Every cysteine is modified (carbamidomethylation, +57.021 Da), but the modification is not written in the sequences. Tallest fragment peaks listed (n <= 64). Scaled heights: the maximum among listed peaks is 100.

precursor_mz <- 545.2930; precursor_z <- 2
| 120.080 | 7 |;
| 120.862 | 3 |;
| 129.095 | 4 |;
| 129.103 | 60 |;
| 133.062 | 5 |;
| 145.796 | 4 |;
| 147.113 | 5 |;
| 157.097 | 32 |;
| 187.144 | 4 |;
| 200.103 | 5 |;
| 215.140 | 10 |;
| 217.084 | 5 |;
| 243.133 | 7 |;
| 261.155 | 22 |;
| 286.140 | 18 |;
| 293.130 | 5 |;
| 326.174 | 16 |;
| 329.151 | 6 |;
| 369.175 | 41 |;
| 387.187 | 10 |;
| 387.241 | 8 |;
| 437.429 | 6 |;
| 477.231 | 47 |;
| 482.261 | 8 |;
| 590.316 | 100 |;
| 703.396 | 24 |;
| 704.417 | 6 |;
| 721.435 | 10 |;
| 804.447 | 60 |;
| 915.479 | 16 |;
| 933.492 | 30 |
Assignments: a1 (129.10) | y1 (147.11) | b1 (157.10) | internal TI-CO (187.14) | internal TI (215.14) | internal SE (217.08) | y2 (261.16) | b2 (286.14) | b3-H2O (369.18) | b3 (387.19) | y4 (477.23) | b4-H2O (482.26) | y5 (590.32) | y6 (703.40) | y7 (804.45) | y8-H2O (915.48) | y8 (933.49)
Call: [Carbamyl]-LETIISENK 0.90
Modifications: carbamylation on the N-terminus; Chemical formula: C46H80N12O18; Matched intensity: 84%; Bond coverage: 7 of 8; Species: Trichoplusia ni; Precursor neutral mass: 1088.571 Da

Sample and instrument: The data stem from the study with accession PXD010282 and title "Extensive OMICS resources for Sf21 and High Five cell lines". The study covers Spodoptera frugiperda and Trichoplusia ni. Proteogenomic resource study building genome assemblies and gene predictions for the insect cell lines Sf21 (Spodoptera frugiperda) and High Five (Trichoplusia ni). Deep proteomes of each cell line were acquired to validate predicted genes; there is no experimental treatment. Conditions of this sample: strain: High Five; material: cells; extract: tryptic peptides, high pH reversed-phase prefractionated; method: MaxQuant Andromeda peak list, HCD FTMS. The proteins were cleaved with trypsin. Charge deconvolution was applied to those fragments whose charge was readable.